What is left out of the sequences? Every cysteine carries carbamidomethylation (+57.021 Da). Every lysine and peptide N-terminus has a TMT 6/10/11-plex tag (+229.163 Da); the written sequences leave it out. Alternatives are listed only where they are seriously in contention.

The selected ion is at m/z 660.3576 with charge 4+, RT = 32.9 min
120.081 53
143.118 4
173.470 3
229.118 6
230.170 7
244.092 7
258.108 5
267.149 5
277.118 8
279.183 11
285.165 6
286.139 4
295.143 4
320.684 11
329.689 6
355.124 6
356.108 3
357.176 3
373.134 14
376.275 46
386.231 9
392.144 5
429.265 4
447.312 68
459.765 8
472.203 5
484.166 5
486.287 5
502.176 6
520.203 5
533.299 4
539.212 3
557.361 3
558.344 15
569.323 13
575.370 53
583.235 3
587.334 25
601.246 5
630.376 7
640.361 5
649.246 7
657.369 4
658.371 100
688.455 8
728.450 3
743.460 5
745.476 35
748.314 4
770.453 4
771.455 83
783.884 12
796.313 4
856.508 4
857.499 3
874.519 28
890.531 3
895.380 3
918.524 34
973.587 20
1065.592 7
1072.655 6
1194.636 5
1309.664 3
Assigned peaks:
| m/z | ion |
|---|---|
| 376.275 | y1 |
| 447.312 | y2 |
| 575.370 | y3 |
| 688.455 | y4 |
| 745.476 | y5 |
| 874.519 | y6 |
| 973.587 | y7 |
| 1072.655 | y8 |
| 429.265 | b3 |
| 486.287 | b4 |
| 587.334 | b5 |
| 658.371 | b6 |
| 771.455 | b7 |
| 918.524 | b8 |
| 1065.592 | b9 |
| 1194.636 | b10 |
| 1309.664 | b11 |
| 557.361 | y3-H2O |
| 558.344 | y3-NH3 |
| 728.450 | y5-NH3 |
| 856.508 | y6-H2O |
| 857.499 | y6-NH3 |
| 569.323 | b5-H2O |
| 640.361 | b6-H2O |
| 630.376 | a6 |
| 743.460 | a7 |
| 890.531 | a8 |
| 229.118 | internal-EV |
| 244.092 | internal-DQ |
| 258.108 | internal-QE |
| 267.149 | internal-FF-CO |
| 277.118 | internal-FE |
| 286.139 | internal-VEG |
| 295.143 | internal-FF |
| 355.124 | internal-EDQ-H2O |
| 357.176 | internal-QEV |
| 373.134 | internal-EDQ |
| 392.144 | internal-FED |
| 472.203 | internal-DQEV |
| 502.176 | internal-EDQE |
| 520.203 | internal-FEDQ |
| 539.212 | internal-FFED |
| 120.081 | F immonium |
| 230.170 | intact tag |
Best hit: GAAGTALFFEDQEVVEGLQAK
P(correct): 99%
Modified residues: only the fixed ones
Calculated monoisotopic mass: 2637.4056 Da
Intensity explained: 87%
Bond coverage: 17 of 20
Species: Chaetomium thermophilum
Measured neutral mass: 2637.401 Da
Order taken from the database: G1-A3, Q12-E13

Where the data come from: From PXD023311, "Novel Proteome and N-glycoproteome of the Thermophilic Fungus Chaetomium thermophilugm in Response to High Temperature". The biological source of the sample is Thermochaetoides thermophila. Conditions of this sample: strain: CGMCC 3.17990; material: mycelium; medium: CCM medium; time: 3 days growth; temperature: 30, 50 and 55 °C mixed in one TMT set; fraction: 13. Enzyme: trypsin. Spectra were recorded on Q Exactive Plus using HCD fragmentation.